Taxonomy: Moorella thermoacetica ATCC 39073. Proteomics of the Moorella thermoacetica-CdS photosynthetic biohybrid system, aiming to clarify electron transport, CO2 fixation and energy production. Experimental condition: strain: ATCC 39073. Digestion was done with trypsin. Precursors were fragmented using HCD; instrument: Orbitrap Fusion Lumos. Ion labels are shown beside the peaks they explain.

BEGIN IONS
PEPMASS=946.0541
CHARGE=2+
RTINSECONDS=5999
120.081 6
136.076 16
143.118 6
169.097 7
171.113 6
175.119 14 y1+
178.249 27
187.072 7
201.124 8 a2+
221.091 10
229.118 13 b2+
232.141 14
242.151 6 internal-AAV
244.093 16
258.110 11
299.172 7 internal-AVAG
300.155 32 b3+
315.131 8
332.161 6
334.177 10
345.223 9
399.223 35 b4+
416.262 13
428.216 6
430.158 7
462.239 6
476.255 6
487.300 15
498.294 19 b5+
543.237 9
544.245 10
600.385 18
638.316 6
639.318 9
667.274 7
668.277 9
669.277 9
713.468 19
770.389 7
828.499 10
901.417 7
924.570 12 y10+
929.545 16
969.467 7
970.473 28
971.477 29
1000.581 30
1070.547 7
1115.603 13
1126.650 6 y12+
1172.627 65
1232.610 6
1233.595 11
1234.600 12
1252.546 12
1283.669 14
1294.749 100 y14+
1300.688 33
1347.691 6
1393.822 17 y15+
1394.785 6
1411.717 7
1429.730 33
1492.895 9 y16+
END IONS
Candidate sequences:
1. DLAVVVPATTPAAAVAGVIR	fairly confident, 90%
Monoisotopic mass: 1890.0938 Da
Intensity explained: 29%
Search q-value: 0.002